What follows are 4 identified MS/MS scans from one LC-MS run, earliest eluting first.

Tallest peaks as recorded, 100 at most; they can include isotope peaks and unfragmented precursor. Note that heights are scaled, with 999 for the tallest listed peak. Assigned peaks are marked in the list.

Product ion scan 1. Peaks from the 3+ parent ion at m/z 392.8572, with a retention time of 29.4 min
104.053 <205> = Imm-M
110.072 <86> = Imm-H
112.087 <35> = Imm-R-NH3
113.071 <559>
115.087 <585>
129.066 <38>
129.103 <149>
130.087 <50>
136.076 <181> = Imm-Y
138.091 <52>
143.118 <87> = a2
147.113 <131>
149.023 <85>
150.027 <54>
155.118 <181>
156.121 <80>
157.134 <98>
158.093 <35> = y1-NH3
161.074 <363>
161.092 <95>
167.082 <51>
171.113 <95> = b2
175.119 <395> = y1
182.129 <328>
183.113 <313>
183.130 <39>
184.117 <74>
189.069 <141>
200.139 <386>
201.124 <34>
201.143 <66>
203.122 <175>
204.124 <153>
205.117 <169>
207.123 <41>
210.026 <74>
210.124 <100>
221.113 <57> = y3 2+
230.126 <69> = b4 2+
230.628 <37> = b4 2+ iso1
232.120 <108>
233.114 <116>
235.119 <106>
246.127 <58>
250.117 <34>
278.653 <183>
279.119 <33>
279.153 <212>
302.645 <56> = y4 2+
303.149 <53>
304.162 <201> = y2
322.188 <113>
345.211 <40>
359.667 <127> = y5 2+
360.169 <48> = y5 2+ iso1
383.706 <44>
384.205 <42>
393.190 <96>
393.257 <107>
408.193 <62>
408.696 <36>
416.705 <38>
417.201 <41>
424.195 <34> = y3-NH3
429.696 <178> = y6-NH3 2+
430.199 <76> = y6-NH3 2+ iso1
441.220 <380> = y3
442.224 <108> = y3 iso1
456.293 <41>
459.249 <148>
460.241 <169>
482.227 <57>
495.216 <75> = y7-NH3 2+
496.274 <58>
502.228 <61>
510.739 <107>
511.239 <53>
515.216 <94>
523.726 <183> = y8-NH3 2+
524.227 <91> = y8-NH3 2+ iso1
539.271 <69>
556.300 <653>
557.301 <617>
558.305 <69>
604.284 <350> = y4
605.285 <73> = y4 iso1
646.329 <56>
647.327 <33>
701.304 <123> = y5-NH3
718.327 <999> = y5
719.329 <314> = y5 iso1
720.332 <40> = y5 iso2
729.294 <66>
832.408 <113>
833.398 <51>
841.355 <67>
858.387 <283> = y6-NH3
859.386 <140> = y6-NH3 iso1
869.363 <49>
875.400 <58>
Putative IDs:
#1 LGMR[Deamidated]NYHER (probable, 90%)
Error: -0.7 ppm
Observed mass: 1175.550 Da

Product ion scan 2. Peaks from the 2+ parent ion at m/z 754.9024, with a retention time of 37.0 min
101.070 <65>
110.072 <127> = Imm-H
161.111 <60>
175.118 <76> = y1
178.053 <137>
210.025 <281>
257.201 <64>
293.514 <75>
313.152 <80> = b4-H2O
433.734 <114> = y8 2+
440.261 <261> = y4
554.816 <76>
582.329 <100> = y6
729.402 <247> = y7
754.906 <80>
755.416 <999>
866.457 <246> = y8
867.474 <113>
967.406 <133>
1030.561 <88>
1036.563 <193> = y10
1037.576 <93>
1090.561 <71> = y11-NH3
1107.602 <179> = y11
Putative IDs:
#1 AATSAAGIHFAAPPAR (probable, 90%)
Error: +0.5 ppm
Observed mass: 1507.790 Da

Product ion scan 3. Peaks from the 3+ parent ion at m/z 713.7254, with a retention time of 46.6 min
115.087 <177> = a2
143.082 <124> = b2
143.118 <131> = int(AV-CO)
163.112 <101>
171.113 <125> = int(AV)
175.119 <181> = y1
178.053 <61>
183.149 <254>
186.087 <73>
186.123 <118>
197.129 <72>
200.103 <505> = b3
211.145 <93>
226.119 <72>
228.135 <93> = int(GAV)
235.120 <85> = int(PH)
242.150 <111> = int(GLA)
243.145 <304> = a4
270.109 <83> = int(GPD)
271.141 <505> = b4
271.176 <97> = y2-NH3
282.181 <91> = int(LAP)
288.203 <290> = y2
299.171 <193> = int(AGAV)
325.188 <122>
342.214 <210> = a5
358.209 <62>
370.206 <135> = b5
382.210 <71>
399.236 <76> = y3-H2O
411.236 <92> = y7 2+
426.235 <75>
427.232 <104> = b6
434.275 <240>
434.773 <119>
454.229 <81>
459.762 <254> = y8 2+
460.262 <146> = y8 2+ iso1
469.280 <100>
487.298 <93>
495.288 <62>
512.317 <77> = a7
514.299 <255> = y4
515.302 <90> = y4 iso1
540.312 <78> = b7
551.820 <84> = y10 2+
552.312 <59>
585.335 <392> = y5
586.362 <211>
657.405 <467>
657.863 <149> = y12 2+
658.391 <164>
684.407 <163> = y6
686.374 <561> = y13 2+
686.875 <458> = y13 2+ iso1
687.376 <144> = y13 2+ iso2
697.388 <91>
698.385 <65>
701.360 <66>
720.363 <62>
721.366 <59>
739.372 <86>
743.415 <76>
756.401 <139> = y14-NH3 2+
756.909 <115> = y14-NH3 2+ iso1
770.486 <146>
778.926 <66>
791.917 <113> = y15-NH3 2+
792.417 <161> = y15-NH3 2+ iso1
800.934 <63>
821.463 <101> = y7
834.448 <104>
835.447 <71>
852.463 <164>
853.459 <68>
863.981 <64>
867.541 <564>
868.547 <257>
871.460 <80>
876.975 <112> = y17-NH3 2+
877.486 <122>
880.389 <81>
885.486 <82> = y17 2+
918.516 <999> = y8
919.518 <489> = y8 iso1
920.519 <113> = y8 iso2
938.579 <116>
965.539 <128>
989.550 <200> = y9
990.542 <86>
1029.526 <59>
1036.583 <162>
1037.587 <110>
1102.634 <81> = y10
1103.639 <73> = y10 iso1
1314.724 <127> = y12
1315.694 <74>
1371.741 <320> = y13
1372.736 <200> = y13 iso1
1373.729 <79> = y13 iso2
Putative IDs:
#1 AAGAVGLAR[Deamidated]GPDLAPHVAPELR (probable, 90%)
Error: -2.5 ppm
Observed mass: 2138.154 Da

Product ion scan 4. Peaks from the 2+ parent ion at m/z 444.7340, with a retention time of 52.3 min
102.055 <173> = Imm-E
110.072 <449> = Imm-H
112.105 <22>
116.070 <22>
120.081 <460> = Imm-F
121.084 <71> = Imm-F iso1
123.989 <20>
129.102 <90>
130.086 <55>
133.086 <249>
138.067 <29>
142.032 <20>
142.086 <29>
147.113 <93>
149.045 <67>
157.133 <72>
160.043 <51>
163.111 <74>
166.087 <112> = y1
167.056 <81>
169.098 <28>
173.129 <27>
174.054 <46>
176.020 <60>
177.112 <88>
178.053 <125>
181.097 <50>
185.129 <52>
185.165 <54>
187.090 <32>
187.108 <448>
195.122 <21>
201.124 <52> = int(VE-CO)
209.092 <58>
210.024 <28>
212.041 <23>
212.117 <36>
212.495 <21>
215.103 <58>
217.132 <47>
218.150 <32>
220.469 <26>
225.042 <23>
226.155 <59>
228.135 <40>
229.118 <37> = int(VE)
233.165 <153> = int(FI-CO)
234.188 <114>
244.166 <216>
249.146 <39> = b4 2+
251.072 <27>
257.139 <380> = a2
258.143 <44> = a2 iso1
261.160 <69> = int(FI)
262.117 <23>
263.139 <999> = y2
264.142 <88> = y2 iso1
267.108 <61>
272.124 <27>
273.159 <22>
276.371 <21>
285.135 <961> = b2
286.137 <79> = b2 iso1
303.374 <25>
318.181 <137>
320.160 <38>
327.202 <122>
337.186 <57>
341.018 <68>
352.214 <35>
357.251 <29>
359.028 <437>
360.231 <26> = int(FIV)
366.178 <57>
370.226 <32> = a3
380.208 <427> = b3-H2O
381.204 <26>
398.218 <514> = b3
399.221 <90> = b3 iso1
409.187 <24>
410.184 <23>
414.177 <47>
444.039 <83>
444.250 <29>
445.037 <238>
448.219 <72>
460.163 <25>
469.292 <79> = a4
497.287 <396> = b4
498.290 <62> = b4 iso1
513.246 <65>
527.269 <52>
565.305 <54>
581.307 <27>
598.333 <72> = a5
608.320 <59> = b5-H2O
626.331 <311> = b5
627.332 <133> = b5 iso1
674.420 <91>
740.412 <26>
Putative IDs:
#1 HFIVEPF (probable, 90%)
Error: -0.8 ppm
Observed mass: 887.453 Da

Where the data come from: Digested with trypsin. Precursors were fragmented using HCD; instrument: Q Exactive.